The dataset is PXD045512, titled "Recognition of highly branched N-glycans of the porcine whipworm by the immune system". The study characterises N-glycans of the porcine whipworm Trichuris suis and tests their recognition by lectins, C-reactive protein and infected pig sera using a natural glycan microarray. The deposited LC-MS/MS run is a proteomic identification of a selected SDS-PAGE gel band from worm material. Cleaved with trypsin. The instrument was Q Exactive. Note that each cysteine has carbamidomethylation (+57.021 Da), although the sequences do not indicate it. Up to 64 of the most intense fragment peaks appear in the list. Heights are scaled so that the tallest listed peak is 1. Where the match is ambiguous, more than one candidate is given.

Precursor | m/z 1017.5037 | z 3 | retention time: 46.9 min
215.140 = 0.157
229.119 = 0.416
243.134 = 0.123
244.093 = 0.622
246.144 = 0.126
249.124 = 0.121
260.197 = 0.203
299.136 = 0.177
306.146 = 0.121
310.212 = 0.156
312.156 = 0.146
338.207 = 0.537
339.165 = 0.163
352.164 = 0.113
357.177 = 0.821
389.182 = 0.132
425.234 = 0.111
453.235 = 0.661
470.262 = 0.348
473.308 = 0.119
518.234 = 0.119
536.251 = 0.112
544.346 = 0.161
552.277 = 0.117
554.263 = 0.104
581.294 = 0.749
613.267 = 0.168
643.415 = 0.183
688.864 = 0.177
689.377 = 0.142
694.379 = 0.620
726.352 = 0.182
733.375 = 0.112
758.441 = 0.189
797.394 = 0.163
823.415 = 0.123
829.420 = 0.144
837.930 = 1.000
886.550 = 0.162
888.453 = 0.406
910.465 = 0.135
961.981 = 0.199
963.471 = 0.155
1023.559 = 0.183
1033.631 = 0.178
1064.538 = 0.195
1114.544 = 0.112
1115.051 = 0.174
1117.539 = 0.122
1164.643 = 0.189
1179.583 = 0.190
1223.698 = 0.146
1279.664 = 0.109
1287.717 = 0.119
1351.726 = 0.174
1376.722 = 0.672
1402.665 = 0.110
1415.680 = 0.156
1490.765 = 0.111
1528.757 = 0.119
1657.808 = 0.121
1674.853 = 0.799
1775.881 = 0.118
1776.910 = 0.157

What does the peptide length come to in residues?
27 residues in total.

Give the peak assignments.
215.14	internal-IE-CO
229.12	internal-ID
243.13	internal-IE
244.09	internal-DQ
249.12	internal-FT
260.20	y_2+
299.14	internal-PSN
306.15	internal-TGF
310.21	a_3+
338.21	b_3+
352.16	internal-GFF
357.18	internal-IDQ
453.24	b_4+
470.26	internal-IIDQ
473.31	y_4+
544.35	y_5+
581.29	b_5+
643.42	y_6+
688.86	y_12++
694.38	b_6+
758.44	y_7+
823.42	b_7+
829.42	y_15-NH3++
837.93	y_15++
888.45	y_16++
961.98	y_17++
963.47	b_9-H2O+
1164.64	y_10+
1279.66	y_11+
1376.72	y_12+
1490.77	y_13+
1674.85	y_15+

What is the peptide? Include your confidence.
[Gln->pyro-Glu]-QIIDQIETGFFTPSNPDMFKDVANVLK - 90%

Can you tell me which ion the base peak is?
The annotation at m/z 837.930 is y_15++, which stands for the last 15 residues (PSNPDMFKDVANVLK), charge 2+.

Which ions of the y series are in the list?
y2, y4, y5, y6, y7, y10, y11, y12, y13, y15, y16 and y17.

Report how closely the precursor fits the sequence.
We calculate m/z 1017.5108, so the error is -7.0 ppm.

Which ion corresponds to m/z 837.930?
The ion y_15++ gives the peak at m/z 837.930; it corresponds to the last 15 residues (PSNPDMFKDVANVLK), charge 2+.